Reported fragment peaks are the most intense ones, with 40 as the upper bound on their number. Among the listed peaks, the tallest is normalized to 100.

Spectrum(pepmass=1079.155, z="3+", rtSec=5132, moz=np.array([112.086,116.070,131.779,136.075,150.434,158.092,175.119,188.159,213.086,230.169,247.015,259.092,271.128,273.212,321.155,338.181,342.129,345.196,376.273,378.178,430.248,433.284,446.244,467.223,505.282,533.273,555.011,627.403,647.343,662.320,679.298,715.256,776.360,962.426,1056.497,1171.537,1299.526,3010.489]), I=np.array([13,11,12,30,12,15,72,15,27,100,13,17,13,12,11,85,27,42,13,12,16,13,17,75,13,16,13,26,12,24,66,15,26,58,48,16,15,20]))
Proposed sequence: (tmt)-DTSENADGQSDENK(tmt)DDYTIPDEYR [99%]
PTMs: a TMT 6/10/11-plex tag on the N-terminus and a TMT 6/10/11-plex tag on K14; Calculated monoisotopic mass: 3234.4478 Da; Explained intensity: 75%; Bonds covered: 12 of 23; From protein: Matrin-3 (MATR3, P43243); Measured neutral mass: 3234.443 Da; Order taken from the database: A6-D7, G8-D15, Y17-I19, P20-D21
Annotated peaks: 175.12 y1 | 338.18 y2 | 467.22 y3 | 679.30 y5 | 1056.50 y8 | 1171.54 y9 | 345.20 b1 | 446.24 b2 | 533.27 b3 | 662.32 b4 | 776.36 b5 | 962.43 b7 | 158.09 y1-NH3 | 321.16 y2-NH3 | 505.28 a3 | 213.09 internal-PD | 342.13 internal-PDE | 112.09 immonium R-NH3 | 136.08 immonium Y | 230.17 tag ion

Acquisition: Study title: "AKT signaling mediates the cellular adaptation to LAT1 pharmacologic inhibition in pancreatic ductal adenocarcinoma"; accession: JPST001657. Sample: Homo sapiens. Recorded for this sample: strain: MIA PaCa-2; material: cells. The digestion used trypsin. MS instrument: Q Exactive.